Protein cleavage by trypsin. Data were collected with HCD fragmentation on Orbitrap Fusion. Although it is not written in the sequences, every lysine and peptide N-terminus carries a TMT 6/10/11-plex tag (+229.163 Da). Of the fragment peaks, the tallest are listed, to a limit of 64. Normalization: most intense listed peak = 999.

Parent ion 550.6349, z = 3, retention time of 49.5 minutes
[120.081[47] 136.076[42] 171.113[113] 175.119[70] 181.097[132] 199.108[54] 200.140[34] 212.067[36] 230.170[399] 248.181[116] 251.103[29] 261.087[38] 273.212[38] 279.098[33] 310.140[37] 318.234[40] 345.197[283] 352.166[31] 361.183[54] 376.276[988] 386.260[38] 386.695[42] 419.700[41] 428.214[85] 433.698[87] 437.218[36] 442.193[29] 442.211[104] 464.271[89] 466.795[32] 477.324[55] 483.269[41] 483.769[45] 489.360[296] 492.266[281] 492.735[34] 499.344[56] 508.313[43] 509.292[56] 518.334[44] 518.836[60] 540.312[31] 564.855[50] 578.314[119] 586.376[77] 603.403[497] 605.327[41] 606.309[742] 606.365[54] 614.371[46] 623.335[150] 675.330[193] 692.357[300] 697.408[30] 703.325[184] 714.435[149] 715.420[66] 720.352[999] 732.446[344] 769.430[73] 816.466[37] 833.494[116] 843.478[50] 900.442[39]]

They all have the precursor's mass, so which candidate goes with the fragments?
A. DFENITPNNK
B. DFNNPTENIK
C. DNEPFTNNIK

It is B, DFNNPTENIK. Count the b and y ions that match: 3 for A, 9 for B and 4 for C.

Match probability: 0.99
Peaks accounted for:
ion	m/z
b4	720.352
y1	376.276
b3	606.309
y3	603.403
tag ion	230.170
y4	732.446
a4	692.357
y2	489.360
b1	345.197
b2	492.266
b4-NH3	703.325
y4-H2O	714.435
PT-H2O internal	181.097
a3	578.314
y5	833.494
PT-CO internal	171.113
a2	464.271
y3-NH3	586.376
y4-NH3	715.420
PT internal	199.108
imm(F)	120.081
b6-H2O	900.442
y5-NH3	816.466
NPTE internal	442.193